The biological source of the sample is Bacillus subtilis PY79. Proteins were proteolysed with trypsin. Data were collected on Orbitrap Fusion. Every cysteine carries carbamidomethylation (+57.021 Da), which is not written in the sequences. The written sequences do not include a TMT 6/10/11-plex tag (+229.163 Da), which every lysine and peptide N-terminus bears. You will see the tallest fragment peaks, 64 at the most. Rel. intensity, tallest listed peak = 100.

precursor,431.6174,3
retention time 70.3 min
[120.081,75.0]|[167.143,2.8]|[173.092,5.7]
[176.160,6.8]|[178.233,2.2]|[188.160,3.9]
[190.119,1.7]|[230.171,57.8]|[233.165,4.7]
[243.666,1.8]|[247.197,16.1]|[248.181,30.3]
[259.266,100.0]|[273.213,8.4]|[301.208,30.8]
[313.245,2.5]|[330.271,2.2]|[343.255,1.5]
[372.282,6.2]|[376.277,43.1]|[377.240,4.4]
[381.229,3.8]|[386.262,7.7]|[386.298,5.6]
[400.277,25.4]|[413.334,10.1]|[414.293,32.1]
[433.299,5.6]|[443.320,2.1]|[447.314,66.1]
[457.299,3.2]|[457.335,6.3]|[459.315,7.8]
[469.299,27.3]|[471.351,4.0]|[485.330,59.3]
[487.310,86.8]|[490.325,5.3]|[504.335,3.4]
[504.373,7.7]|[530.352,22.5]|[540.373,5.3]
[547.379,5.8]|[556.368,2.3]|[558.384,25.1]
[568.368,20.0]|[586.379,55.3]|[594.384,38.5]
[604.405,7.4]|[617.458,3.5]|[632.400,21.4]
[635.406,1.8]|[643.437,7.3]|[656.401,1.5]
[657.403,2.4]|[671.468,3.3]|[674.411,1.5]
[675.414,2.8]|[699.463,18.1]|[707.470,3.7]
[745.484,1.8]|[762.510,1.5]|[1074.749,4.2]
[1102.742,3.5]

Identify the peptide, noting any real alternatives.
* AVSVLFAK [near certain]

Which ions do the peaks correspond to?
{"immonium F": 120.081, "whole tag": 230.171, "a1": 273.213, "b1": 301.208, "a2": 372.282, "y1": 376.277, "b2": 400.277, "y2": 447.314, "a3": 459.315, "b3-H2O": 469.299, "b3": 487.310, "a4": 558.384, "b4-H2O": 568.368, "b4": 586.379, "y3": 594.384, "a5": 671.468, "b5": 699.463, "y4": 707.470}